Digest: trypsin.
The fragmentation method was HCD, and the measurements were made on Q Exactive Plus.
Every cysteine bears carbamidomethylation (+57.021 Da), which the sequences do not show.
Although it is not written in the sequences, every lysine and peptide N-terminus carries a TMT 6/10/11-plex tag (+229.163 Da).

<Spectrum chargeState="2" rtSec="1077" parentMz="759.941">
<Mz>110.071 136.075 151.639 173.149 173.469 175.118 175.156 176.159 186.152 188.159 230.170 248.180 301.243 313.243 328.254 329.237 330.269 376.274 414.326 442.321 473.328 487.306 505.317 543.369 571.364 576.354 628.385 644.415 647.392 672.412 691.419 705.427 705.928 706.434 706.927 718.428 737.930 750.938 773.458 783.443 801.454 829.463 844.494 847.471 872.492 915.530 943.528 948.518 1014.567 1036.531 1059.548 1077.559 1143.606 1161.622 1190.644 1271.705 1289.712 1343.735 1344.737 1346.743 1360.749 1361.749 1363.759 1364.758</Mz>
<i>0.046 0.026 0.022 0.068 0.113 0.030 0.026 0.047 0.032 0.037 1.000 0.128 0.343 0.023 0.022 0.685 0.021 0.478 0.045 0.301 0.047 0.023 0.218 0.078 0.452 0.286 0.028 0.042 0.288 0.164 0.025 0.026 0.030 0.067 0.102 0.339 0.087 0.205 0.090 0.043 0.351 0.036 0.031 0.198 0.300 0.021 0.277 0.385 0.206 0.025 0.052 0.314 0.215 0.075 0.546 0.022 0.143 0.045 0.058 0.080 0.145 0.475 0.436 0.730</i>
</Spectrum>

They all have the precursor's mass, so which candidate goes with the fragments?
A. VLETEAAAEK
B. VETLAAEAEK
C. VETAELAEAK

(A)
How many b and y ions match? 18 for A, 10 for B and 8 for C.

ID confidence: near certain
Fragment annotation:
230.17  tag ion
301.24  a1
329.24  b1
376.27  y1
414.33  a2
442.32  b2
487.31  y2-H2O
505.32  y2
543.37  a3
571.36  b3
576.35  y3
644.42  a4
647.39  y4
672.41  b4
718.43  y5
750.94  parent-H2O++
773.46  a5
783.44  b5-H2O
801.45  b5
829.46  y6-H2O
844.49  a6
847.47  y6
872.49  b6
915.53  a7
943.53  b7
948.52  y7
1014.57  b8
1059.55  y8-H2O
1077.56  y8
1143.61  b9
1190.64  y9